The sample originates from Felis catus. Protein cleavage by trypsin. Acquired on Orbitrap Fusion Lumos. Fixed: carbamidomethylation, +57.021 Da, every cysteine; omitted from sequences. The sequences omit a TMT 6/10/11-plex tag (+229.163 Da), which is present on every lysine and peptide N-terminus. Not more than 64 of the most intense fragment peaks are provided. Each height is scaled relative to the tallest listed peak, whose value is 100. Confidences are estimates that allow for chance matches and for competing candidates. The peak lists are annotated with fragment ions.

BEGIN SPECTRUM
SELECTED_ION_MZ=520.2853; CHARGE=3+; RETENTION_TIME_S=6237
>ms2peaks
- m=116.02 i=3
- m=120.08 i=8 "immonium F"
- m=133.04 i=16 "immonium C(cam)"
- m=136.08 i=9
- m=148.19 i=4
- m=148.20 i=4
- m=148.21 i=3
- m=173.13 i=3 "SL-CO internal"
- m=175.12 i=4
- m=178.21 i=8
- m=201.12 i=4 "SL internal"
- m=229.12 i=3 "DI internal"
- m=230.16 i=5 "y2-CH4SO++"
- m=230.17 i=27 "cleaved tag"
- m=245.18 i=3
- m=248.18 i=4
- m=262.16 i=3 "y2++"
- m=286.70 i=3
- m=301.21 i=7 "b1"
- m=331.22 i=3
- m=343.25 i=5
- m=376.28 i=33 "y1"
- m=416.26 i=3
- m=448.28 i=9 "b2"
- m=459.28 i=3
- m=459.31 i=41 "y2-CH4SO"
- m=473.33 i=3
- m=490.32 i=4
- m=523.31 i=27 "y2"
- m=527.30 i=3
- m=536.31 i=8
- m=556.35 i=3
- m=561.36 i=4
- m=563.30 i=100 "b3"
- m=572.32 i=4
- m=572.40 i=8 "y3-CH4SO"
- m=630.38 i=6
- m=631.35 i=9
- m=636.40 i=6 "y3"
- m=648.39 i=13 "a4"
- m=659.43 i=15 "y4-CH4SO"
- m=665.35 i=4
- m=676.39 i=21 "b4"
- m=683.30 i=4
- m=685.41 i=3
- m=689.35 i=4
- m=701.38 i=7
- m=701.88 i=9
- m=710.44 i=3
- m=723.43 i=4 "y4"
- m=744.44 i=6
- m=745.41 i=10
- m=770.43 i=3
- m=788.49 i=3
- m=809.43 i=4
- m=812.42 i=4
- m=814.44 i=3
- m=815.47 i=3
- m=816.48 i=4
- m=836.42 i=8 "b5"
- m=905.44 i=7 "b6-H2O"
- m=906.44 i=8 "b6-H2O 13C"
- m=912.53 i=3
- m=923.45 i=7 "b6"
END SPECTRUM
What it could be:
1. AFDICSLM(ox)K (prob. 0.99)
Modifications: oxidation on M8 | Calculated mass: 1557.8301 Da | Precursor mass error: +2.6 ppm | Share of listed intensity explained: 68% | Bonds covered: 8 of 8 | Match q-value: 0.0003 | Residues whose order the peaks leave open: none